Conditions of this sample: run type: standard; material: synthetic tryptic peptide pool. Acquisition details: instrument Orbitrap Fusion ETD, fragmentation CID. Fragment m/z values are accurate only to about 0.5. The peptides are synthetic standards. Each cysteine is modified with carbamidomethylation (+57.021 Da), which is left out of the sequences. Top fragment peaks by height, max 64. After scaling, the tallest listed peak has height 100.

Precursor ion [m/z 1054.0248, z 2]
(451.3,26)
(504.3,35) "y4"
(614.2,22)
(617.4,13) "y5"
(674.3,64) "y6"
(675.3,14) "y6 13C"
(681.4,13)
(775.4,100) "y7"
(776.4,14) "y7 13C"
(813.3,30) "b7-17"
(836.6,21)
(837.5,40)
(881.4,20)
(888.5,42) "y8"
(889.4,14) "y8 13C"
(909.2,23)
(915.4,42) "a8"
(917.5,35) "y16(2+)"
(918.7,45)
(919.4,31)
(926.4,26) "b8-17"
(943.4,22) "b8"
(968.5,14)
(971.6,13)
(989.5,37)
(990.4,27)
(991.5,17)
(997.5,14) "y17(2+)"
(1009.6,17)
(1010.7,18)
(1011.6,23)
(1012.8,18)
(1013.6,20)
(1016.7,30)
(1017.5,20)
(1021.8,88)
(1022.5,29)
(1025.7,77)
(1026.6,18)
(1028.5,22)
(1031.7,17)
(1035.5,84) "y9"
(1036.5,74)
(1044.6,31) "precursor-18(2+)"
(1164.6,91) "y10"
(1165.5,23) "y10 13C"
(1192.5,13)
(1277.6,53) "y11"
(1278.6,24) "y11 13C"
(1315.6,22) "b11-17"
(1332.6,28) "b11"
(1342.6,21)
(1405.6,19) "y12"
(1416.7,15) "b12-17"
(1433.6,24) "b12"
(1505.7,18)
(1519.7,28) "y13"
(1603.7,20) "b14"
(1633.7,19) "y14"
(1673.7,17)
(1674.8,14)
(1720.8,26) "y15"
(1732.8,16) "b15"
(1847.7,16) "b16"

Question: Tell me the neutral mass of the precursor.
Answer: 2106.035 Da, obtained as 2 × (m/z − 1.00728).

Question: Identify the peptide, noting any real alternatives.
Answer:
1. LCLSNNQIEM(ox)ITGLEDLK (very high, 99%)

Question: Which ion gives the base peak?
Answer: The ion observed at m/z 775.4 is y7. It represents the last 7 residues (TGLEDLK), charge 1+.

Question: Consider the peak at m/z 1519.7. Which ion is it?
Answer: The annotation at m/z 1519.7 is y13, which stands for the last 13 residues (NQIEMITGLEDLK), charge 1+.

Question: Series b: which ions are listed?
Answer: b8, b11, b12, b14, b15 and b16.